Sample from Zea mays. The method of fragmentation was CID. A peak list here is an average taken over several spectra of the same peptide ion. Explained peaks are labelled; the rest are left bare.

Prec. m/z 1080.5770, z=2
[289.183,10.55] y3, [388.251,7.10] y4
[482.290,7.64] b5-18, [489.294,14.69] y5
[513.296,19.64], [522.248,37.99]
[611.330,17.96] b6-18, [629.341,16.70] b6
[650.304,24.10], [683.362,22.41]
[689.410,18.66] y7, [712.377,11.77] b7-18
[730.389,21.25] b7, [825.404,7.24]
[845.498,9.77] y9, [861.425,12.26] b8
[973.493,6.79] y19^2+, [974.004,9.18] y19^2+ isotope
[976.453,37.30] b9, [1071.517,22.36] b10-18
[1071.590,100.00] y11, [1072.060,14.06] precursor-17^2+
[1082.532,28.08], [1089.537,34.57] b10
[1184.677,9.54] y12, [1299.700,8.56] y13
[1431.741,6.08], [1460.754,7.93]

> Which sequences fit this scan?
TILATETMDIPEGVTVTVAAK 0.99

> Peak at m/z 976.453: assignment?
The ion b9 accounts for m/z 976.453: the first 9 residues (TILATETMD), charge 1+.

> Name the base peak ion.
For m/z 1071.590, the assignment is y11: the last 11 residues (PEGVTVTVAAK), charge 1+.